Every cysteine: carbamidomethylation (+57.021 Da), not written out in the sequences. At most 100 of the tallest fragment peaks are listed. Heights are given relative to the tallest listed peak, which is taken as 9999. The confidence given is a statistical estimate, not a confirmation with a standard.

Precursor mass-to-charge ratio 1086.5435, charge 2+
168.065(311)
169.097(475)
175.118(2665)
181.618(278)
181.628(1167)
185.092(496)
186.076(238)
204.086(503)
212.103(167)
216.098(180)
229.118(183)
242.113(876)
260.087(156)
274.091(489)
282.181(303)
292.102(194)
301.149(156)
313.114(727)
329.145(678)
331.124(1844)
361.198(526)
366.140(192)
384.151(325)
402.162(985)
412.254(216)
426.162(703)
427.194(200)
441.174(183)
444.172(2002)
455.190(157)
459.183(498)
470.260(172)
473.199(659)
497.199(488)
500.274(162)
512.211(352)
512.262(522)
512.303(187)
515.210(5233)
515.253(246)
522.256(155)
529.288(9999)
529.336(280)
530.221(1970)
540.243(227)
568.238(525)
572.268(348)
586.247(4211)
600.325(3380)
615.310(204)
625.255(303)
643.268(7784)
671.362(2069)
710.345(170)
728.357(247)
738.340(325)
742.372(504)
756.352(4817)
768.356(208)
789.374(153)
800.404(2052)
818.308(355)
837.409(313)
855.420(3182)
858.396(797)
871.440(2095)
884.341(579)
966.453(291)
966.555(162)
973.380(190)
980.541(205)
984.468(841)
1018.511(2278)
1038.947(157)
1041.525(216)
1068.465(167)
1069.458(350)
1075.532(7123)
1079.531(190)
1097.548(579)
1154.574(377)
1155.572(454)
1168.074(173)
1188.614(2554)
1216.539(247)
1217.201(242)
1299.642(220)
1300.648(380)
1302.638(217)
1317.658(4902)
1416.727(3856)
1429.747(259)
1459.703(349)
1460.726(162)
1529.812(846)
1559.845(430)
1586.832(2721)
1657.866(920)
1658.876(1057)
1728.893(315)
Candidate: (ac)-AAGSDAAGLVELGFAEAAPAWR (prob. 99%)
Modified residues: acetylation on the N-terminus | Share of listed intensity explained: 82% | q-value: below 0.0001 | Source protein: Programmed cell death protein 2 (Pdcd2, A0A3L7I7X1) | Protein's organism: Cricetulus griseus | Neutral mass: 2171.072 Da | Residues whose order the peaks leave open: A1-A2, P19-A20
Annotation:
internal-AP: 169.097
y1: 175.118
b2: 185.092
internal-AGS: 216.098
internal-VE: 229.118
b3: 242.113
internal-GSD: 260.087
a4: 301.149
b4: 329.145
internal-AGSD: 331.124
y2: 361.198
b5-H2O: 426.162
b5: 444.172
b6-H2O: 497.199
y4-NH3: 512.262
b6: 515.210
y4: 529.288
b7-H2O: 568.238
b7: 586.247
y5: 600.325
b8-H2O: 625.255
b8: 643.268
y6: 671.362
a9: 728.357
b9-H2O: 738.340
b9: 756.352
y7: 800.404
b10-H2O: 837.409
b10: 855.420
y8: 871.440
b11-H2O: 966.453
b11: 984.468
y9: 1018.511
y10: 1075.532
b12-H2O: 1079.531
b12: 1097.548
b13: 1154.574
b13 iso1: 1155.572
y11: 1188.614
y12-H2O: 1299.642
y12: 1317.658
y13: 1416.727
y14: 1529.812
y15: 1586.832
y16: 1657.866
y16 iso1: 1658.876
y17: 1728.893

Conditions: organism=Cricetulus griseus. Sample details: strain: CHO-K1GS (non-antibody producing); material: cell pellet; medium: CD FortiCHO with 4 mM L-glutamine; treatment: cycloheximide before harvest; dose: 100 µg/ml for 5 min; time: 96 h (exponential phase). The digestion used trypsin. Spectra from Orbitrap Eclipse, fragmentation method HCD.